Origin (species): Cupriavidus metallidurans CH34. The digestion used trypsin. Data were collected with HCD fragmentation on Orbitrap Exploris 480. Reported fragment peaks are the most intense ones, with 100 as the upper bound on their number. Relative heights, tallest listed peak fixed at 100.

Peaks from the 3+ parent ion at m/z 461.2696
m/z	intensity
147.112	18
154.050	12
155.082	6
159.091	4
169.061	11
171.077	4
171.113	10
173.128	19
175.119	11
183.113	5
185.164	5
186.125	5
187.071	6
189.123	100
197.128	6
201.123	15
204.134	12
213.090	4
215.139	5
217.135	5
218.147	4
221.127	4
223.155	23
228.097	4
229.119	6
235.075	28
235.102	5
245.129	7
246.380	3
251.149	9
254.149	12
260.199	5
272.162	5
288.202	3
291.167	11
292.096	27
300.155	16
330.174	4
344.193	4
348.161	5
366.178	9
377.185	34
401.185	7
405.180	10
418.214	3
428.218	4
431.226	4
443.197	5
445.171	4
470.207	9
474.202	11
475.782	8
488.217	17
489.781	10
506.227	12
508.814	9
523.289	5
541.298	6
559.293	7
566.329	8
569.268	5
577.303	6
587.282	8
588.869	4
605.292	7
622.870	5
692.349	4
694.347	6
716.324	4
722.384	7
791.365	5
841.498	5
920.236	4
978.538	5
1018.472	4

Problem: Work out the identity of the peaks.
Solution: 147.112 [y1] | 186.125 [y2-H2O] | 204.134 [y2] | 223.155 [a2] | 251.149 [b2] | 291.167 [y3] | 348.161 [b3-H2O] | 366.178 [b3] | 489.781 [b8^2] | 508.814 [y9^2] | 566.329 [y10^2] | 622.870 [y11^2] | 978.538 [b8]

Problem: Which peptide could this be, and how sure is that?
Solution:
  HIDLRPFVLSGK (prob. 0.99)
Likely co-fragmented peptide: SM[Oxidation]GITVEGL, charge 2, m/z 461.73; its peaks: 189.123 [y2] | 235.075 [b2] | 292.096 [b3] | 405.180 [b4] | 506.227 [b5] | 605.292 [b6]